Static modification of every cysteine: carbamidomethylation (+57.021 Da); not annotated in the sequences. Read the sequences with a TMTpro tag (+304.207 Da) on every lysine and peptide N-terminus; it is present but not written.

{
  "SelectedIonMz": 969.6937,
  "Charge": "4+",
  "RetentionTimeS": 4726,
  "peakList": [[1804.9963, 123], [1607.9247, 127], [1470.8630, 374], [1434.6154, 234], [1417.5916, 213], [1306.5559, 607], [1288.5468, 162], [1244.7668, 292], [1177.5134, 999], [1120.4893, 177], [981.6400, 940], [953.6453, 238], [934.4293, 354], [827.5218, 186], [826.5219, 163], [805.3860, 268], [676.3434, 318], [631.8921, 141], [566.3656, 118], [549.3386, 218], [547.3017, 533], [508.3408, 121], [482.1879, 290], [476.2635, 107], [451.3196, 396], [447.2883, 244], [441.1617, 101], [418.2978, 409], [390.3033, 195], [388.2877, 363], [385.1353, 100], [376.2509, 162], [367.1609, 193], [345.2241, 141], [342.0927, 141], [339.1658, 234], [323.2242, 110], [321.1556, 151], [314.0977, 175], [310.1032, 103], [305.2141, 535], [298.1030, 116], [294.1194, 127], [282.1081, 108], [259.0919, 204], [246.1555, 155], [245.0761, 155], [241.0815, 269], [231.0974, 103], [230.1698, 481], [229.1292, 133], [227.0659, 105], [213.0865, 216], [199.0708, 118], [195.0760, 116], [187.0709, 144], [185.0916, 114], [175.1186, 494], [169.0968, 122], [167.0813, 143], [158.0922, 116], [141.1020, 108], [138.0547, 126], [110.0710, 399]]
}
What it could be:
* LMKPPS(+79.97)PEHQS(+79.97)PDTQQEGGEEEEAMVAR (prob. 0.90)
* LMKPPS(+79.97)PEHQSPDT(+79.97)QQEGGEEEEAMVAR (prob. 0.05)
Too few site-determining ions to place the modification firmly.
Modified residues: phosphorylation on S6 and phosphorylation on S11; Theoretical neutral mass: 3874.7441 Da; Precursor error: +0.4 ppm; Intensity explained: 64%; Order not fixed by the main ion series: P4-Q15, G19-E20
Fragment assignments for the first candidate: 110.0710 imm. H, 158.0922 y1-NH3, 175.1186 y1, 185.0916 int(PD-CO), 187.0709 int(EG), 213.0865 int(PD), 229.1292 y2-NH3, 231.0974 int(EE-CO), 241.0815 int(EE-H2O), 246.1555 y2, 259.0919 int(EE), 305.2141 whole tag, 345.2241 y3, 390.3033 a1, 418.2978 b1, 476.2635 y4, 547.3017 y5, 549.3386 b2, 676.3434 y6, 805.3860 y7, 934.4293 y8, 953.6453 a3, 981.6400 b3, 1120.4893 y10, 1177.5134 y11, 1244.7668 b6-H3PO4, 1288.5468 y12-H2O, 1306.5559 y12, 1417.5916 y13-NH3, 1434.6154 y13, 1470.8630 b8-H3PO4, 1607.9247 b9-H3PO4

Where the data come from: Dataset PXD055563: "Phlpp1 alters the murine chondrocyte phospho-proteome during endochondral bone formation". Biological source: Mus musculus. Recorded for this sample: material: chondrocytes; extract: phosphopeptide enriched (Fe-NTA); fraction: 12. The protease here was trypsin. Instrument: Orbitrap Fusion Lumos.